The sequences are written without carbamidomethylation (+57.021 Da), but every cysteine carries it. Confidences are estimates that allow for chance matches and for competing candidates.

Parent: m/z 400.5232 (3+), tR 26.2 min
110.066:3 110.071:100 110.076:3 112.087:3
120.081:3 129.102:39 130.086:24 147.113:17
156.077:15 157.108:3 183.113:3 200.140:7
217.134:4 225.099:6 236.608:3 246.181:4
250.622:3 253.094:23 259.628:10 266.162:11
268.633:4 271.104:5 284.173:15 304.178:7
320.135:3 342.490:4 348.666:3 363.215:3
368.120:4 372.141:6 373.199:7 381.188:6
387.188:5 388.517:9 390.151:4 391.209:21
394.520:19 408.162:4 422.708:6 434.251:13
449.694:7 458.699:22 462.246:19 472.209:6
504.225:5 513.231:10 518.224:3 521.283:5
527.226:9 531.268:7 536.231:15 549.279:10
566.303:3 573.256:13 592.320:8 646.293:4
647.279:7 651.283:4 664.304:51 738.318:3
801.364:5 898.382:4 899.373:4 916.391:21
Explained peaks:
y(1)	147.113
y(2)	284.173
y(4)++	268.633
y(5)	651.283
y(6)	738.318
b(2)	304.178
b(3)	391.209
b(4)	462.246
b(5)	549.279
b(6)	664.304
b(7)	801.364
b(8)	916.391
b(8)++	458.699
b(9)++	527.226
y(1)-H2O	129.102
y(1)-NH3	130.086
y(2)-H2O	266.162
y(3)-H2O	381.188
y(4)-H2O++	259.628
y(9)-H2O++	513.231
b(3)-H2O	373.199
b(5)-H2O	531.268
b(6)-H2O	646.293
b(6)-NH3	647.279
b(8)-H2O	898.382
b(8)-NH3	899.373
b(8)-H2O++	449.694
b(9)-H2O++	518.224
a(3)	363.215
a(4)	434.251
a(5)	521.283
p-H2O+++	394.520
internal DH-CO	225.099
internal DH	253.094
internal DHD	368.120
internal HDH	390.151
immonium H	110.071
immonium R-NH3	112.087
immonium F	120.081
Putative peptide: RFSASDHDHK, probability 0.99
PTMs: none
Formula: C50H74N18O17
Monoisotopic mass: 1198.5479 Da
Intensity explained: 79%
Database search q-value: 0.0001
From protein: UDP-N-acetylglucosamine 2-epimerase (non-hydrolyzing) (GQ588_14350, A0A857DL98)
Taxon: Dehalobacter restrictus
Residues whose order the peaks leave open: R1-F2

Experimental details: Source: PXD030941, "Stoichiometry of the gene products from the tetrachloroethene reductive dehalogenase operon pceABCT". organism=Dehalobacter restrictus. Protease used: trypsin. Instrument and fragmentation method: Orbitrap Exploris 480, HCD.